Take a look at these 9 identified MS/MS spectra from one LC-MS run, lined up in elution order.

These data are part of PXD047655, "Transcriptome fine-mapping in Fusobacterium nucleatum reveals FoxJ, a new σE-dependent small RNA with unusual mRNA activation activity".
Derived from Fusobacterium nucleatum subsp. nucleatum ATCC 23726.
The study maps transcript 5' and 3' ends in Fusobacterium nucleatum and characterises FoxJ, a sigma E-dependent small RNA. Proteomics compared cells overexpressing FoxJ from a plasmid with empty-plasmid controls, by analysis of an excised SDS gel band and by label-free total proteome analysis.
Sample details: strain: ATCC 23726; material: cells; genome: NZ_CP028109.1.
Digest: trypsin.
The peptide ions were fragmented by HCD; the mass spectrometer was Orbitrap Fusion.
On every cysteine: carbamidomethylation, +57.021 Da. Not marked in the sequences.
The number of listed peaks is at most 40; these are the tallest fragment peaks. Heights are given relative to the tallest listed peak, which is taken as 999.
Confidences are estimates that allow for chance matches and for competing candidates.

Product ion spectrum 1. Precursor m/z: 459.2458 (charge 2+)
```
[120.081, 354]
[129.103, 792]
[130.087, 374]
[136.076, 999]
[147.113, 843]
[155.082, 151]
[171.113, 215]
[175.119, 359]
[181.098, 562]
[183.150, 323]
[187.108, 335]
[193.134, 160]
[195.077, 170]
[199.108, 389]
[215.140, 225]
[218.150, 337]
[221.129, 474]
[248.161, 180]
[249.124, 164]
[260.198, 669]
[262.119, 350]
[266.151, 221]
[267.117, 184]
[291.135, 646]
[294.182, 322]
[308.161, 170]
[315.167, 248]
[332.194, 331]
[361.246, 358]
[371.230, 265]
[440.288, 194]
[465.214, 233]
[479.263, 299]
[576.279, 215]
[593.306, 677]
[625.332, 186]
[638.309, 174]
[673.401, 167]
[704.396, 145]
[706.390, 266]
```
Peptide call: NPLNFNAK, probability 0.99
Fragment annotation: 120.081 imm(F); 129.103 y1-18; 130.087 y1-17; 147.113 y1; 195.077 b2-17; 218.150 y2; 308.161 b3-17; 315.167 y3-17; 332.194 y3; 479.263 y4; 576.279 y5-17; 593.306 y5; 706.390 y6

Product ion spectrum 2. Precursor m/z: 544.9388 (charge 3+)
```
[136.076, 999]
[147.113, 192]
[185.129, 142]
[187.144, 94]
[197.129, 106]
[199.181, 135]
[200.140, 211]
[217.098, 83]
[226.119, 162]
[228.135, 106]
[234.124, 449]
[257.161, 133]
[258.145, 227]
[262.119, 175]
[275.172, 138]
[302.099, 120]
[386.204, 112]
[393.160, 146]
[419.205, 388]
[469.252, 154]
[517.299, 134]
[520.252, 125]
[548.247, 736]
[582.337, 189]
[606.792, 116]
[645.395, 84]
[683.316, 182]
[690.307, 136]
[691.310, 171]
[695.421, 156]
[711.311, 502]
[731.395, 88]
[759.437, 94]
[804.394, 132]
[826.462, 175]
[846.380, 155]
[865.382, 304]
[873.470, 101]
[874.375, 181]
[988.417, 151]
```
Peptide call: RFDEYYNKLEQK, probability 0.99
Fragment annotation: 136.076 imm(Y); 147.113 y1; 257.161 y2-18; 258.145 y2-17; 275.172 y2; 386.204 y3-18; 419.205 b3; 517.299 y4; 520.252 a4; 548.247 b4; 606.792 b9-17^2; 645.395 y5; 683.316 a5; 711.311 b5; 759.437 y6; 846.380 a6; 874.375 b6; 988.417 b7
Likely co-fragmented peptide: NFMIIGHQK [z=2] - 262.119 b2; 393.160 b3; 469.252 y4; 582.337 y5; 695.421 y6; 826.462 y7

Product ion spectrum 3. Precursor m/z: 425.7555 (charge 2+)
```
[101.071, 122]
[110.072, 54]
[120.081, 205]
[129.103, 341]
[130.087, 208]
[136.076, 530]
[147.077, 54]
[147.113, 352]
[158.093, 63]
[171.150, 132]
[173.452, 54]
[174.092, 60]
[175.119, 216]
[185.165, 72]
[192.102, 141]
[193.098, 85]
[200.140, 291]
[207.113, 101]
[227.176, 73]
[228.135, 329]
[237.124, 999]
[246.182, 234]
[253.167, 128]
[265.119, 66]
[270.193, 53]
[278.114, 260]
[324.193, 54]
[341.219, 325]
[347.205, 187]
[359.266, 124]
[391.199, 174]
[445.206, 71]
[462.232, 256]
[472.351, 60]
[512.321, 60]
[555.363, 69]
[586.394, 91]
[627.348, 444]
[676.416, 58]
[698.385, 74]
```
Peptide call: TYNLLVK, probability 0.85 / TYNIIVK, probability 0.15
These differ only by I and L, which have the same mass.
Fragment annotation, taking the likeliest candidate: 129.103 y1-18; 130.087 y1-17; 136.076 imm(Y); 147.113 y1; 237.124 a2; 246.182 y2; 265.119 b2; 341.219 int. NLL; 359.266 y3; 391.199 int. YNL; 472.351 y4; 586.394 y5

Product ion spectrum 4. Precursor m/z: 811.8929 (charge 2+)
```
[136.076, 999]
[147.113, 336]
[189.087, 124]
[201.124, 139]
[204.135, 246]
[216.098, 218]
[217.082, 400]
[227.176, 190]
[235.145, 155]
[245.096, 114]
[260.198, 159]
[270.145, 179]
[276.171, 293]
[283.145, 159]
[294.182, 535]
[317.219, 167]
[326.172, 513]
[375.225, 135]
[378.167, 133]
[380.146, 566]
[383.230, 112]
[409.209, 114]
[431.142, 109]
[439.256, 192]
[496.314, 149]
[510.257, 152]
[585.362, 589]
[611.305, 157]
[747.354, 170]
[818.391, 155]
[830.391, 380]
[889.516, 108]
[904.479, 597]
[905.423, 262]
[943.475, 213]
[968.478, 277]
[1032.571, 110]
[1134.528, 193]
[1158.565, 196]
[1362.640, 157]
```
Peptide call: TDYFKPM[Oxidation]TITDFK, probability 0.99
Fragment annotation: 136.076 imm(Y); 147.113 y1; 189.087 a2; 217.082 b2; 276.171 y2-18; 294.182 y2; 380.146 b3; 409.209 y3; 510.257 y4; 904.479 y8-64; 968.478 y8; 1032.571 y9-64

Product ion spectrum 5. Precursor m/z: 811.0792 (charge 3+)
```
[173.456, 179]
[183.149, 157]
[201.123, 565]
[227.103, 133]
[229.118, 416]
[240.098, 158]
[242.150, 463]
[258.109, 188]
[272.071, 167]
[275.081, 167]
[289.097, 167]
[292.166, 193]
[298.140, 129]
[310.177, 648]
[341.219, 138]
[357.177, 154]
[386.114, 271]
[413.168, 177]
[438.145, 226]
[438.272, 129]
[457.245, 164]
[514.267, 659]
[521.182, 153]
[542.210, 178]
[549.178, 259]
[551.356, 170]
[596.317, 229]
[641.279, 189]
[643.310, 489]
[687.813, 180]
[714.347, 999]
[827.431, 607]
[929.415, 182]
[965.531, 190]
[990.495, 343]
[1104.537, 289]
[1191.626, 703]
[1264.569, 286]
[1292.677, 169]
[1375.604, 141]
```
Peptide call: AGIVCEGANGPITPEADEVLYKK, probability 0.85
Fragment annotation: 240.098 int. EGA-18; 242.150 b3; 258.109 int. EGA; 298.140 int. PEA; 341.219 b4; 413.168 int. PEAD; 438.272 y3; 542.210 int. PEADE; 551.356 y4; 596.317 y10^2; 641.279 int. PEADEV; 929.415 b10; 965.531 y8; 1191.626 y10; 1292.677 y11
Likely co-fragmented peptide: VEQCNYLAEGFYK [z=2] - 229.118 b2; 310.177 y2; 357.177 b3; 457.245 y3; 514.267 y4; 643.310 y5; 714.347 y6; 827.431 y7; 990.495 y8; 1104.537 y9; 1264.569 y10

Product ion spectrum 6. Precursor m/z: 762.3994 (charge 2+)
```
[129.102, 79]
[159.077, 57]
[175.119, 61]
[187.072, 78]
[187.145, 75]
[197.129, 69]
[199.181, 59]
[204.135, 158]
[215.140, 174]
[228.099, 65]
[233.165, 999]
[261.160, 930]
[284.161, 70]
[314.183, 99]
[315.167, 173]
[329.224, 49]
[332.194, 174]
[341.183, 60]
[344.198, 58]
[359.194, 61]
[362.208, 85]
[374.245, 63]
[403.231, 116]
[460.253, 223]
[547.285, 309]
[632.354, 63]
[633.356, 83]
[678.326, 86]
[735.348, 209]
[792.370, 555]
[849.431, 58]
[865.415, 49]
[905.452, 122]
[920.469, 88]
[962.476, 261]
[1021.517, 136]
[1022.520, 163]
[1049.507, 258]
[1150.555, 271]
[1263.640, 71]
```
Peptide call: LFITSGLGGMSGAQGK, probability 0.99
Fragment annotation: 129.102 y1-18; 187.145 int. IT-28; 197.129 int. IT-18; 204.135 y2; 215.140 int. IT; 233.165 a2; 261.160 b2; 314.183 y3-18; 315.167 y3-17; 332.194 y3; 344.198 int. FIT-18; 359.194 int. ITSG; 362.208 int. FIT; 374.245 b3; 403.231 y4; 460.253 y5; 547.285 y6; 678.326 y7; 735.348 y8; 792.370 y9; 905.452 y10; 962.476 y11; 1049.507 y12; 1150.555 y13; 1263.640 y14

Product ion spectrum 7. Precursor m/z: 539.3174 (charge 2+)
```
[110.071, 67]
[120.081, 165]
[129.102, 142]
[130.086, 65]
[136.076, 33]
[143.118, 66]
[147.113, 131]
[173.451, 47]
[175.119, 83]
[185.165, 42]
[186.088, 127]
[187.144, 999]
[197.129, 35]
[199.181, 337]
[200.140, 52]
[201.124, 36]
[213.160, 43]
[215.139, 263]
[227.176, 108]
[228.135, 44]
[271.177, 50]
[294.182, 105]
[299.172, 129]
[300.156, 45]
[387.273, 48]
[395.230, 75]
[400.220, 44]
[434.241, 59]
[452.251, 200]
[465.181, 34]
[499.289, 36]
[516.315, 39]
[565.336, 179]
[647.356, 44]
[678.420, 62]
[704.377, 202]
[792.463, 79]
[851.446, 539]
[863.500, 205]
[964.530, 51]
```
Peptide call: TLANIIGTFK, probability 0.99
Fragment annotation: 120.081 imm(F); 129.102 y1-18; 130.086 y1-17; 147.113 y1; 186.088 int. AN; 187.144 a2; 197.129 b2-18; 199.181 int. II-28; 200.140 int. NI-28; 215.139 b2; 227.176 int. II; 228.135 int. NI; 294.182 y2; 299.172 int. LAN; 395.230 y3; 400.220 b4; 434.241 y4-18; 452.251 y4; 565.336 y5; 678.420 y6; 792.463 y7; 863.500 y8

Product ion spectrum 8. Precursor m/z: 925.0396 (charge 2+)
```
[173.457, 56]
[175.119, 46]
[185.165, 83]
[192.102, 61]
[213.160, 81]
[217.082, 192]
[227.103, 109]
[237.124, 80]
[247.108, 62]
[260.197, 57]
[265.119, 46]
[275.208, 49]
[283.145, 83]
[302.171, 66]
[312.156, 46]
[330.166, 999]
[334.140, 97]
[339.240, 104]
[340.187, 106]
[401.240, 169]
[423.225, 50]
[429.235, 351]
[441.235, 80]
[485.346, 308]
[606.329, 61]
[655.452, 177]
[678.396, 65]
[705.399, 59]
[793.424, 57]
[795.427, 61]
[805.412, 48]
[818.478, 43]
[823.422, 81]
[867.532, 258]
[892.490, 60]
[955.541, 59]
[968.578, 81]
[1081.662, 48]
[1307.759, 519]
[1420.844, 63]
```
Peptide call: TDLVIPELTPDGLPLKK, probability 0.99
Fragment annotation: 185.165 int. LV-28; 213.160 int. LV; 217.082 b2; 227.103 int. PE; 275.208 y2; 302.171 a3; 312.156 b3-18; 330.166 b3; 339.240 int. PLK; 340.187 int. IPE; 401.240 a4; 429.235 b4; 441.235 int. PELT; 485.346 y4; 655.452 y6; 867.532 y8; 968.578 y9; 1081.662 y10; 1307.759 y12; 1420.844 y13

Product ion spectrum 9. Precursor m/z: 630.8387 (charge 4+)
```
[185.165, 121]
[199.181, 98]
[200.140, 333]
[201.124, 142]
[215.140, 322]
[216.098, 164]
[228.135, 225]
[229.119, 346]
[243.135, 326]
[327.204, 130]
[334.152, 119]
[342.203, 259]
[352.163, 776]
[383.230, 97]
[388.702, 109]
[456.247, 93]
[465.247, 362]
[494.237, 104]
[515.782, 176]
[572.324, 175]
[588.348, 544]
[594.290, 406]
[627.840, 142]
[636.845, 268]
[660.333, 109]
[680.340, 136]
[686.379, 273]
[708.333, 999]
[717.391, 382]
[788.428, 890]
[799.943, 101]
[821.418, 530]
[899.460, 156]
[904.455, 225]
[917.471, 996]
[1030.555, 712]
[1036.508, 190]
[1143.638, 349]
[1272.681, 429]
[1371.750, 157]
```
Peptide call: DVHIENLTNLVELLEAEGLRDK, probability 0.99
Fragment annotation: 200.140 int. NL-28; 201.124 int. VE-28; 215.140 int. LT; 216.098 int. TN; 228.135 int. NL; 229.119 int. VE; 243.135 int. IE; 327.204 int. NLV; 334.152 b3-18; 342.203 int. LVE; 352.163 b3; 456.247 int. NLVE; 465.247 b4; 494.237 int. HIEN; 515.782 y9^2; 572.324 y10^2; 588.348 y5; 594.290 b5; 627.840 y11-18^2; 636.845 y11^2; 680.340 a6; 686.379 y12^2; 708.333 b6; 717.391 y6; 788.428 y7; 799.943 y14^2; 821.418 b7; 899.460 y8-18; 904.455 b8-18; 917.471 y8; 1030.555 y9; 1036.508 b9; 1143.638 y10; 1272.681 y11; 1371.750 y12